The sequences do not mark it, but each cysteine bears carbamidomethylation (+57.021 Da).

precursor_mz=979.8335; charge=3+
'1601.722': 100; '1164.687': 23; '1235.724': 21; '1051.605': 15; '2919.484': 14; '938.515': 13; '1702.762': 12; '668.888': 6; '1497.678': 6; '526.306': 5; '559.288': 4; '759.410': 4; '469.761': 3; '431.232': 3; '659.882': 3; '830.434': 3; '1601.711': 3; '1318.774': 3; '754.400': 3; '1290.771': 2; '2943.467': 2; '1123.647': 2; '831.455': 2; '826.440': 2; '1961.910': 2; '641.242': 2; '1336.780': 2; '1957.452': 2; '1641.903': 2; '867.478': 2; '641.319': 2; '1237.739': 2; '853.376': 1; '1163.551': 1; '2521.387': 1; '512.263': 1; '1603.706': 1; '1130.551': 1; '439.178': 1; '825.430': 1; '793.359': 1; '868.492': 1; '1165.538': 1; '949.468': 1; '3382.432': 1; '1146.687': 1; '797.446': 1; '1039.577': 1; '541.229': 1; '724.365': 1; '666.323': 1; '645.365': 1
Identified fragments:
431.232 y3
439.178 internal PPED
559.288 y4
641.242 internal PPEDSD
754.400 b7
759.410 y6
830.434 y7
867.478 b8
938.515 b9
1051.605 b10
1146.687 b11-18
1163.551 y10
1164.687 b11
1235.724 b12
1318.774 b13-18
1336.780 b13
1601.722 y14
1641.903 b16-18
1702.762 y15
Likeliest peptide: LPLTEAELALIATPPEDSDMASLQQQR
Certainty: high
Chemical formula: C126H209N33O45S
Monoisotopic mass: 2936.4801 Da
Matched intensity: 73%
Cleavages seen: 12 of 26
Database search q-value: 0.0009
Source protein: Perilipin-3 (Plin3, Q9DBG5)
Protein positions: 208-234
Precursor neutral mass: 2936.479 Da

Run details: Biological source: Mus musculus. Sample details: material: sperm from caudal epididymis; time: 8 weeks old; multiplexed genotypes: Tmem232 knockout and wild type. Protease used: trypsin. The measurements were made on timsTOF Pro. Fragments with a clear isotope pattern were recalculated as singly charged ions.